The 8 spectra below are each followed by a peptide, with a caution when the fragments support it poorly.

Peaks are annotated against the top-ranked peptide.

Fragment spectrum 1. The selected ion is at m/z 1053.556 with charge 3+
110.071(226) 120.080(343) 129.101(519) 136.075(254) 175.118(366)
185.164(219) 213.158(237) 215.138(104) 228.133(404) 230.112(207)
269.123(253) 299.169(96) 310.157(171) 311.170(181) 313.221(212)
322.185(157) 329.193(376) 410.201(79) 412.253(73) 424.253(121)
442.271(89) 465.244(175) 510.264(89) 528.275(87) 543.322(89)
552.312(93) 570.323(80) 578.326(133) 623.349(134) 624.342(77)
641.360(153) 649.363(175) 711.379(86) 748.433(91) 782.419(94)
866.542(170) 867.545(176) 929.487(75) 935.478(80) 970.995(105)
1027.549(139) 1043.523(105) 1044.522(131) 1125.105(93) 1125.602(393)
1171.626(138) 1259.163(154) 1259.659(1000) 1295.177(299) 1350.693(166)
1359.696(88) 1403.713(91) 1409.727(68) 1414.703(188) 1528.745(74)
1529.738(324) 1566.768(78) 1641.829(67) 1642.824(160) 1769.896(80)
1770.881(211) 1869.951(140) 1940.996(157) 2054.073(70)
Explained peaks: {"175.118": "y1", "322.185": "y2", "711.379": "y5", "782.419": "y6", "929.487": "y7", "465.244": "y7 2+", "1043.523": "y8", "1171.626": "y9", "1414.703": "y11", "1529.738": "y12", "1642.824": "y13", "1770.881": "y14", "1869.951": "y15", "935.478": "y15 2+", "1940.996": "y16", "970.995": "y16 2+", "2054.073": "y17", "1027.549": "y17 2+", "1125.602": "y19 2+", "1259.659": "y22 2+", "1295.177": "y23 2+", "1409.727": "y25 2+", "228.133": "b3", "442.271": "b5", "570.323": "b6", "641.360": "b7", "1350.693": "y24-NH3 2+", "424.253": "b5-H2O", "552.312": "b6-H2O", "623.349": "b7-H2O", "624.342": "b7-NH3", "185.164": "internal-VL-CO", "213.158": "internal-VL", "215.138": "internal-LT", "230.112": "internal-TQ", "269.123": "internal-PGN", "299.169": "internal-AVQ", "311.170": "internal-NPV", "412.253": "internal-LAVQ", "578.326": "internal-PGNPVL", "120.080": "immonium F", "1044.522": "y8 M+1"}
Interpretation: LGGLTQAPGNPVLAVQIN[+0.9840]QDKNFAFLEFR - 90%

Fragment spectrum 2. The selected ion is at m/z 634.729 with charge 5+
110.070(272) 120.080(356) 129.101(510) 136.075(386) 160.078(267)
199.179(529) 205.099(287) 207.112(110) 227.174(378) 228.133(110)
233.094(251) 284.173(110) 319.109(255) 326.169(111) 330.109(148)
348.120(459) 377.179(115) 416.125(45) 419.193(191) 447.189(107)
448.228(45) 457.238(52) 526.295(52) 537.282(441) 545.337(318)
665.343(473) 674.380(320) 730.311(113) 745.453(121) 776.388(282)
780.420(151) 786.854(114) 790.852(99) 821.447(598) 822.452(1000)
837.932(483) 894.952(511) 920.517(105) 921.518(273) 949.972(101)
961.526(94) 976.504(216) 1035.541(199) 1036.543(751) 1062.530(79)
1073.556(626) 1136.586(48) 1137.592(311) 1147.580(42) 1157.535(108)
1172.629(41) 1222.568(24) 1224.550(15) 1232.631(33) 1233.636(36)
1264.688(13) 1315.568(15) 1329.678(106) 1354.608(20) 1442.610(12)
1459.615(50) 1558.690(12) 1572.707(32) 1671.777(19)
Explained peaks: {"284.173": "y2", "526.295": "y4", "776.388": "y6", "976.504": "y8", "326.169": "y8 3+", "1073.556": "y9", "537.282": "y9 2+", "1172.629": "y10", "227.174": "b2", "1264.688": "b11", "129.101": "y1-H2O", "199.179": "a2", "448.228": "internal-VPHN", "110.070": "immonium H", "120.080": "immonium F", "136.075": "immonium Y"}
Interpretation: IIVPHNVSKEFC[+57.0215]TDSGLVVPSISYELHK at M+1 - 50%; else IIVPHN[+0.9840]VSKEFC[+57.0215]TDSGLVVPSISYELHK - 35%

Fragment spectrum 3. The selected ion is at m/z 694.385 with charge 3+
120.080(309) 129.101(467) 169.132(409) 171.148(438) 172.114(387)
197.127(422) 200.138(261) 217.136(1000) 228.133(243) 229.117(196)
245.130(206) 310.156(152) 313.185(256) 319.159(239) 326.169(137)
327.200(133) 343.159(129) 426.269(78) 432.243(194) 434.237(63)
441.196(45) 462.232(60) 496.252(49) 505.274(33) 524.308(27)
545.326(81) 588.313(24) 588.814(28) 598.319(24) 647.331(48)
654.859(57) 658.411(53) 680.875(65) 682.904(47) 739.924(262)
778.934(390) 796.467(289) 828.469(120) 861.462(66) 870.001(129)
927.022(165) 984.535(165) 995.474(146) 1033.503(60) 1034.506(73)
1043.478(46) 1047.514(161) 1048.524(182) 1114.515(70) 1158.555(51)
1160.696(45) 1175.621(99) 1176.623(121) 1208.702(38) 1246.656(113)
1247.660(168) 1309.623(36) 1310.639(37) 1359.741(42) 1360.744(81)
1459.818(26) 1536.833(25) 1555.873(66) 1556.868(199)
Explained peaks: {"319.159": "y3", "432.243": "y4", "545.326": "y5", "658.411": "y6", "1208.702": "y9", "682.904": "y10 2+", "739.924": "y11 2+", "796.467": "y12 2+", "870.001": "y13 2+", "927.022": "y14 2+", "984.535": "y15 2+", "229.117": "b2", "343.159": "b3", "1536.833": "b11", "129.101": "y1-H2O", "120.080": "immonium F"}
Interpretation: LDNFINRPVK[+226.0776]LIIGDK - 80%; else anything else - 20%

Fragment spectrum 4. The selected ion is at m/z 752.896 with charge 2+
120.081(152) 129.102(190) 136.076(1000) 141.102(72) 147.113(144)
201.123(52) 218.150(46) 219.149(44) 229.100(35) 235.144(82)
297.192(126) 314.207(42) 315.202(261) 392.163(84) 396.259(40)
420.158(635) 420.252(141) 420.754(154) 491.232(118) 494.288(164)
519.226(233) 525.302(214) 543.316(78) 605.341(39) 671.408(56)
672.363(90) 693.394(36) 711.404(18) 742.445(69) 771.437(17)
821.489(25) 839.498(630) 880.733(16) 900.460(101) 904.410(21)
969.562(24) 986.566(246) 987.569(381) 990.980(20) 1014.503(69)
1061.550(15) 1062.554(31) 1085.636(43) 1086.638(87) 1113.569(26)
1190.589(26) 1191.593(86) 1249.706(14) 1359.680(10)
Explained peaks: {"147.113": "y1", "218.150": "y2", "315.202": "y3", "543.316": "y5", "671.408": "y6", "742.445": "y7", "839.498": "y8", "420.252": "y8 2+", "986.566": "y9", "1085.636": "y10", "420.158": "b3", "519.226": "b4", "1061.550": "b9", "1190.589": "b10", "129.102": "y1-H2O", "201.123": "y2-NH3", "297.192": "y3-H2O", "525.302": "y5-H2O", "821.489": "y8-H2O", "229.100": "a2", "392.163": "a3", "491.232": "a4", "396.259": "internal-PAKV", "120.081": "immonium F", "136.076": "immonium Y"}
Interpretation: C[+39.9949]LYVFPAKVEPAK - 70%; else anything else - 30%

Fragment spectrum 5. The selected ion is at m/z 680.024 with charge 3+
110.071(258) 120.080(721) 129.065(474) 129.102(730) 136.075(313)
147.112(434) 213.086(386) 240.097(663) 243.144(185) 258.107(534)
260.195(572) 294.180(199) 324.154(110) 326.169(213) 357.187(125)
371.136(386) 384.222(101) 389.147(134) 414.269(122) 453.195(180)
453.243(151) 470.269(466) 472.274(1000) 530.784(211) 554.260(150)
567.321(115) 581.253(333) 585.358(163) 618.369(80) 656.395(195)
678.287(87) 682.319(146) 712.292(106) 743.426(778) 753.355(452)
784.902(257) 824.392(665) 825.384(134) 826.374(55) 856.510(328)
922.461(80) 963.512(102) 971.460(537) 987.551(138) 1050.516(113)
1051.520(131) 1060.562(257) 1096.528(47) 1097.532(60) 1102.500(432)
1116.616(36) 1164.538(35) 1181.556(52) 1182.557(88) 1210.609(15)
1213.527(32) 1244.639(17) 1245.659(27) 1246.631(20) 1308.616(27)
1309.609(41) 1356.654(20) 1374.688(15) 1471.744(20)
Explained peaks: {"147.112": "y1", "260.195": "y2", "472.274": "y4", "585.358": "y5", "656.395": "y6", "743.426": "y7", "856.510": "y8", "987.551": "y9", "1244.639": "y11", "243.144": "b2", "357.187": "b3", "470.269": "b4", "567.321": "b5", "922.461": "b8", "1050.516": "b9", "1181.556": "b10", "129.102": "y1-H2O", "1356.654": "y12-NH3", "453.243": "b4-NH3", "1164.538": "b10-NH3", "324.154": "internal-PPE", "326.169": "internal-LPD", "371.136": "internal-EQM-H2O", "389.147": "internal-EQM", "453.195": "internal-PPEE", "581.253": "internal-PPEEQ", "712.292": "internal-PPEEQM", "1051.520": "b9 M+1", "1182.557": "b10 M+1"}
Interpretation: NKNLPPEEQMISALPDIK at M+1 - 90%

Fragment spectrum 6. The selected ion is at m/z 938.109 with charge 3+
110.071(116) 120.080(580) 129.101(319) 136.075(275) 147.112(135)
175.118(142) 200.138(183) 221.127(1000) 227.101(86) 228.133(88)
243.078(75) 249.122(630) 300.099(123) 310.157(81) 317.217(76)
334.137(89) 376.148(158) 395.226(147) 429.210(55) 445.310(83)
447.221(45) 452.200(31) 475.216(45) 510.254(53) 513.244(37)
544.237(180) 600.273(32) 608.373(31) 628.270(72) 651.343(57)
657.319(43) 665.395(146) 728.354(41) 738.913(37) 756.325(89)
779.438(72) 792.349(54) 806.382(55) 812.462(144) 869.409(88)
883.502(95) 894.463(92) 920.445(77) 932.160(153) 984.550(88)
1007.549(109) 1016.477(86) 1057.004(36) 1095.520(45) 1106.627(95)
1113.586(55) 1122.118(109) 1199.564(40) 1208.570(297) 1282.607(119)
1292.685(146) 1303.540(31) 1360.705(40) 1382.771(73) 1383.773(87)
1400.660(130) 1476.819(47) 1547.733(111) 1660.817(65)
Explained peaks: {"147.112": "y1", "317.217": "y3", "445.310": "y4", "608.373": "y5", "665.395": "y6", "812.462": "y7", "883.502": "y8", "984.550": "y9", "1113.586": "y10", "1400.660": "y13", "1547.733": "y14", "1660.817": "y15", "1095.520": "y19 2+", "1208.570": "y21 2+", "249.122": "b2", "129.101": "y1-H2O", "1199.564": "y21-H2O 2+", "221.127": "a2", "227.101": "internal-PE", "628.270": "internal-PEYTH", "756.325": "internal-PEYTHQ", "110.071": "immonium H", "120.080": "immonium F", "136.075": "immonium Y"}
Interpretation: TFFPEYTHQLFGDDETAFGYKGLK at M+1 - 99%

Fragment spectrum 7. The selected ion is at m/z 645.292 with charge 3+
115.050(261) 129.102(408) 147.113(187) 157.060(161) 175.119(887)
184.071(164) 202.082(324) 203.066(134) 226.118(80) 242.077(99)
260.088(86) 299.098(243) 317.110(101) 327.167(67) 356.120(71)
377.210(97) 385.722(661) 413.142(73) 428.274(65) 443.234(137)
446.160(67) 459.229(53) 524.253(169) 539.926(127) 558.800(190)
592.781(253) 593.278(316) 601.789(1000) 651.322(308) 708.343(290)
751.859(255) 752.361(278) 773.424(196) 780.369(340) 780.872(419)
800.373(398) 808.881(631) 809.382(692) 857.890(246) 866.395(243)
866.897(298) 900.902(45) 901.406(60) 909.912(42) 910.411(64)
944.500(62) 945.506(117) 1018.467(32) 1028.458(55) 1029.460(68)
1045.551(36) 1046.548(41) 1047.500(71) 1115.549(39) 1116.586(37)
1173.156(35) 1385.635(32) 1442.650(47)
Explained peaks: {"175.119": "y1", "428.274": "y3", "385.722": "y6 2+", "443.234": "y7 2+", "601.789": "y10 2+", "651.322": "y11 2+", "708.343": "y12 2+", "751.859": "y13 2+", "780.369": "y14 2+", "808.881": "y15 2+", "866.395": "y16 2+", "909.912": "y17 2+", "115.050": "b2", "202.082": "b3", "317.110": "b4", "377.210": "y6-NH3 2+", "592.781": "y10-H2O 2+", "593.278": "y10-NH3 2+", "800.373": "y15-NH3 2+", "900.902": "y17-H2O 2+", "901.406": "y17-NH3 2+", "184.071": "b3-H2O", "299.098": "b4-H2O", "356.120": "b5-H2O", "413.142": "b6-H2O", "203.066": "internal-SN[+0.9840]", "242.077": "internal-GSN[+0.9840]-H2O", "260.088": "internal-GSN[+0.9840]", "752.361": "y13 2+ M+1", "780.872": "y14 2+ M+1", "809.382": "y15 2+ M+1", "866.897": "y16 2+ M+1", "910.411": "y17 2+ M+1"}
Interpretation: GGSN[+0.9840]GGSNVGMEDGERPRR at M+1 - 90%

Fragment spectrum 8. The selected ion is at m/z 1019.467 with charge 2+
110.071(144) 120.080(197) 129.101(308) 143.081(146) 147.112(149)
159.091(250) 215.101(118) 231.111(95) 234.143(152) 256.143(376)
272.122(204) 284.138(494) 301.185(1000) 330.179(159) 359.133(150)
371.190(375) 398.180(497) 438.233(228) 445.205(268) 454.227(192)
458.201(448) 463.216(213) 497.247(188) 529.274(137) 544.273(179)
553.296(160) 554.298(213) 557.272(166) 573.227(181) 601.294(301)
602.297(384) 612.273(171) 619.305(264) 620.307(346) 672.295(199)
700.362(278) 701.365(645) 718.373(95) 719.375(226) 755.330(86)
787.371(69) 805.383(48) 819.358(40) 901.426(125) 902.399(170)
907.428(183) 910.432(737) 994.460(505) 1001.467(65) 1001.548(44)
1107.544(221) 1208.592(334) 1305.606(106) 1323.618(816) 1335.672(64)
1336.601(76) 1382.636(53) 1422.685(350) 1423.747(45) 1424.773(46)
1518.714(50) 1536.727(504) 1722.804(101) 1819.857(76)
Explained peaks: {"147.112": "y1", "234.143": "y2", "438.233": "y4", "907.428": "y6", "994.460": "y7", "1107.544": "y8", "1208.592": "y9", "1323.618": "y10", "1422.685": "y11", "1536.727": "y12", "1722.804": "y13", "1819.857": "y14", "910.432": "y14 2+", "129.101": "y1-H2O", "1305.606": "y10-H2O", "1518.714": "y12-H2O", "901.426": "y14-H2O 2+", "398.180": "internal-PWN", "497.247": "internal-PWNV", "612.273": "internal-PWNVD", "120.080": "immonium F", "159.091": "immonium W"}
Interpretation: SMPWNVDTLSK[+226.0776]DGFSK - 90%

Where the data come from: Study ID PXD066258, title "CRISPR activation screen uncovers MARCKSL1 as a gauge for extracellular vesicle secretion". Taxon: Homo sapiens. The study asks how cells balance plasma membrane budding and late endosome fusion in extracellular vesicle release, following up a CRISPRa screen that identified MARCKSL1 as a regulator of CD63 surface display. These runs are gel bands from TurboID proximity biotinylation pull-downs used to find MARCKSL1 interaction partners in human cells. TurboID streptavidin pull-down gel bands; reduction, alkylation, in-gel trypsin digestion. Cleavage enzyme: trypsin. Fragmentation method: HCD.